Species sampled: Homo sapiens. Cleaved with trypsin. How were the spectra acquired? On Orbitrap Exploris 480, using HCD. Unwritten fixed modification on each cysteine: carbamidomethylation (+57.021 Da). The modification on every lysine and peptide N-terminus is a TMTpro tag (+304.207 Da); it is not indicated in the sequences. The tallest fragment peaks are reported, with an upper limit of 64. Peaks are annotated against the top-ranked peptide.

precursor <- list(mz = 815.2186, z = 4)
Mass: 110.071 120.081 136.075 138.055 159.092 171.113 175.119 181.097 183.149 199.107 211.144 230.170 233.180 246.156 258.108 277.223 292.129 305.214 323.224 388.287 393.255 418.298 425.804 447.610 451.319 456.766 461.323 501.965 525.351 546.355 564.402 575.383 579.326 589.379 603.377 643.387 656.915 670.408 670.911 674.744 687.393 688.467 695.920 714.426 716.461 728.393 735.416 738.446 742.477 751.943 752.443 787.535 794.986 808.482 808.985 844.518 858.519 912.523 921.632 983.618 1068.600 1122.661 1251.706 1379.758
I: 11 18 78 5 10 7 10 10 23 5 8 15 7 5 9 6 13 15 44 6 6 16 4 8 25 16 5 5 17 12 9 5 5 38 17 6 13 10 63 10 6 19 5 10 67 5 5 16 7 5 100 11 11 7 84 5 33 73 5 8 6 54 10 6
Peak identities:
* 175.119 = y1
* 643.387 = y5
* 714.426 = y6
* 912.523 = y8
* 456.766 = y8^2+
* 1122.661 = y10
* 1251.706 = y11
* 1379.758 = y12
* 425.804 = b2^2+
* 921.632 = b3
* 461.323 = b3^2+
* 525.351 = b4^2+
* 589.379 = b5^2+
* 670.911 = b6^2+
* 752.443 = b7^2+
* 808.985 = b8^2+
* 858.519 = b9^2+
* 1068.600 = b12^2+
* 171.113 = int(PT-28)
* 181.097 = int(PT-18)
* 183.149 = int(PI-28)
* 199.107 = int(PT)
* 211.144 = int(PI)
* 258.108 = int(QE)
* 292.129 = int(QY)
* 136.075 = imm. Y
* 305.214 = whole tag
Leading candidate: KLAQQYYLVYQEPIPTAQLVQR - very high
Chemical formula: C139[13C]14H243N33[15N]4O40
Precursor mass error: -0.5 ppm
Explained intensity: 62%
Bonds covered: 15 of 21
Source protein: Proteasome subunit alpha type-2 (PSMA2, P25787)
Protein positions: 92-113
Species: Homo sapiens
Neutral mass: 3256.845 Da